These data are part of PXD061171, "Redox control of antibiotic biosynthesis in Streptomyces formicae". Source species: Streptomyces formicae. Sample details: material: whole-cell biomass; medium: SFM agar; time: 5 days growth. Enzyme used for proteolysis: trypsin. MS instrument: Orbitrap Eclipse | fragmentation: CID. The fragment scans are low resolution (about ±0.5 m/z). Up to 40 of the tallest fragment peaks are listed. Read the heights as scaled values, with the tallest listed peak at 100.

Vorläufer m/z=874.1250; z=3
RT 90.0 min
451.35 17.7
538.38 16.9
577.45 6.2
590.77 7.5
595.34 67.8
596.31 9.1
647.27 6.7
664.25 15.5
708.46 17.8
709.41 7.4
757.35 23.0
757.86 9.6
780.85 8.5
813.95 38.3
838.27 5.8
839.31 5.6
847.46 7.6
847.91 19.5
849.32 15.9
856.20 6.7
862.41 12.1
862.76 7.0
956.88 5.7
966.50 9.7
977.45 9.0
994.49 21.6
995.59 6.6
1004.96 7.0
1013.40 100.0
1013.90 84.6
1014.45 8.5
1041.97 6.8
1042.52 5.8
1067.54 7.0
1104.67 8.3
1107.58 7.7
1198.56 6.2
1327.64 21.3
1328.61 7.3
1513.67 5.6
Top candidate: (+304.21)-AVAYEGATMEWIDGNIGSK(+304.21)
How sure: firm
Could also be: n/a
Precursor error: +1.2 ppm | Backbone bonds with an ion: 11 of 18 | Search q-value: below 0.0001 | Protein: Iron-sulfur cluster assembly protein SufB (KY5_1846c, A0A291Q605) | Taxon: Streptomyces formicae | Measured neutral mass: 2619.353 Da | Stretches of unproven order: A1-Y4, E5-A7, D13-N15
Annotated peaks:
451.35 17.7 = y1
538.38 16.9 = y2
577.45 6.2 = y3-H2O
590.77 7.5 = b9-H2O(2+)
595.34 67.8 = y3
596.31 9.1 = y3 13C
647.27 6.7 = y9(2+)
664.25 15.5 = b10(2+)
708.46 17.8 = y4
709.41 7.4 = b4
757.35 23.0 = b11(2+)
757.86 9.6 = ?
780.85 8.5 = ?
813.95 38.3 = b12(2+)
838.27 5.8 = ?
839.31 5.6 = ?
847.46 7.6 = ?
847.91 19.5 = ?
849.32 15.9 = ?
856.20 6.7 = ?
862.41 12.1 = b13-H2O(2+) or y6-NH3
862.76 7.0 = ?
956.88 5.7 = ?
966.50 9.7 = b7
977.45 9.0 = y7-NH3
994.49 21.6 = y7
995.59 6.6 = y7 13C
1004.96 7.0 = ?
1013.40 100.0 = b16(2+)
1013.90 84.6 = ?
1014.45 8.5 = ?
1041.97 6.8 = b17(2+)
1042.52 5.8 = ?
1067.54 7.0 = b8
1104.67 8.3 = ?
1107.58 7.7 = y8
1198.56 6.2 = b9
1327.64 21.3 = b10
1328.61 7.3 = b10 13C
1513.67 5.6 = b11